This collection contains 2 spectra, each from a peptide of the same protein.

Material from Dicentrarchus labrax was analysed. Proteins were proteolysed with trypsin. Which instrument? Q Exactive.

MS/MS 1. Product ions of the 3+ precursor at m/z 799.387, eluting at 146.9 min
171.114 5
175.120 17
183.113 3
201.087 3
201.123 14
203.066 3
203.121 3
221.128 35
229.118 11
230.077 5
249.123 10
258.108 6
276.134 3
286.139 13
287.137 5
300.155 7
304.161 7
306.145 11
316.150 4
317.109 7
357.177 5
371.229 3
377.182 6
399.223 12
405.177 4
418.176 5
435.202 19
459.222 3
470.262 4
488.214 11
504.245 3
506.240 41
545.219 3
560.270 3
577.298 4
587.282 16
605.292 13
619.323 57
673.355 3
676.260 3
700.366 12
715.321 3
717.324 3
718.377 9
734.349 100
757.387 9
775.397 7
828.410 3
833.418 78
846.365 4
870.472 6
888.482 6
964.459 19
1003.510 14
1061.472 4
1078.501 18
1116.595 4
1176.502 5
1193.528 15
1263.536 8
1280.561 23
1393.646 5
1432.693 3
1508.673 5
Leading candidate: TFGAEVLGLDLSDNMVDIAMER (almost certain, 99%)
Fragment assignments:
- y1, 175.12
- y2, 304.16
- y3, 435.20
- y4, 506.24
- y5, 619.32
- y6, 734.35
- y7, 833.42
- y8, 964.46
- y9, 1078.50
- y10, 1193.53
- y11, 1280.56
- y12, 1393.65
- y13, 1508.67
- b2, 249.12
- b3, 306.15
- b4, 377.18
- b6, 605.29
- b7, 718.38
- b8, 775.40
- b9, 888.48
- b10, 1003.51
- b11, 1116.60
- b14, 1432.69
- y2-17, 287.14
- y3-17, 418.18
- y6-17, 717.32
- y9-17, 1061.47
- y10-17, 1176.50
- y11-17, 1263.54
- b5-18, 488.21
- b6-18, 587.28
- b7-18, 700.37
- b8-18, 757.39
- b9-18, 870.47
- a2, 221.13
- a6, 577.30
- int LG, 171.11
- int LS-18, 183.11
- int AE, 201.09
- int LS, 201.12
- int SD, 203.07
- int EV, 229.12
- int DN, 230.08
- int GAE, 258.11
- int FGA, 276.13
- int GLD, 286.14
- int AEV, 300.16
- int DLS, 316.15
- int SDN, 317.11
- int GAEV, 357.18
- int EVLG, 399.22
- int FGAE, 405.18

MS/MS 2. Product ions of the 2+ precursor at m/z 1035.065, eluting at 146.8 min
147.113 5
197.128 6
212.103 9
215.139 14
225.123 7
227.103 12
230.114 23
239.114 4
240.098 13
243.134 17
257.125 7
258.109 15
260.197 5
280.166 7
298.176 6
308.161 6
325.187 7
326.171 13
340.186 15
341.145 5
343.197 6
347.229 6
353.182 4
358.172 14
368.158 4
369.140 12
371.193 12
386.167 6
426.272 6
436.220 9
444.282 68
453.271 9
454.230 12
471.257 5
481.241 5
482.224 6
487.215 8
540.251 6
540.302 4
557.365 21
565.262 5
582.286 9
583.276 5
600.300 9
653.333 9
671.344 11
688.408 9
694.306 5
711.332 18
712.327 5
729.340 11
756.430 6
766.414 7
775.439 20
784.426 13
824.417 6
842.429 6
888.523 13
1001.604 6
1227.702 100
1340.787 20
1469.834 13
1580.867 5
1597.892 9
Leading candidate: ELTQQELPEILSMLPSLK (almost certain, 99%)
Fragment assignments:
- y1, 147.11
- y2, 260.20
- y3, 347.23
- y4, 444.28
- y5, 557.37
- y6, 688.41
- y7, 775.44
- y8, 888.52
- y9, 1001.60
- y11, 1227.70
- y12, 1340.79
- y13, 1469.83
- y14, 1597.89
- b2, 243.13
- b5, 600.30
- b6, 729.34
- b7, 842.43
- y4-18, 426.27
- y14-17, 1580.87
- b2-18, 225.12
- b3-18, 326.17
- b4-18, 454.23
- b5-18, 582.29
- b5-17, 583.28
- b6-18, 711.33
- b7-18, 824.42
- a2, 215.14
- int TQ-18, 212.10
- int PE, 227.10
- int TQ, 230.11
- int QE-18, 240.10
- int QQ, 257.13
- int QE, 258.11
- int LPS-18, 280.17
- int LPS, 298.18
- int LTQ-18, 325.19
- int ELP, 340.19
- int LTQ, 343.20
- int QEL-18, 353.18
- int TQQ, 358.17
- int QQE-18, 368.16
- int QEL, 371.19
- int QQE, 386.17
- int LPEI, 453.27
- int LTQQ, 471.26
- int TQQE, 487.22
- int PEILS, 540.30
- int PEILSM, 671.34

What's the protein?
phosphoethanolamine N-methyltransferase (pmt, A0A8C4GPJ6).

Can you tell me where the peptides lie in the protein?
ELTQQELPEILSMLPSLK (29-46), TFGAEVLGLDLSDNMVDIAMER (300-321).

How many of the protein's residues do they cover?
40 of 518 residues, which is 8%.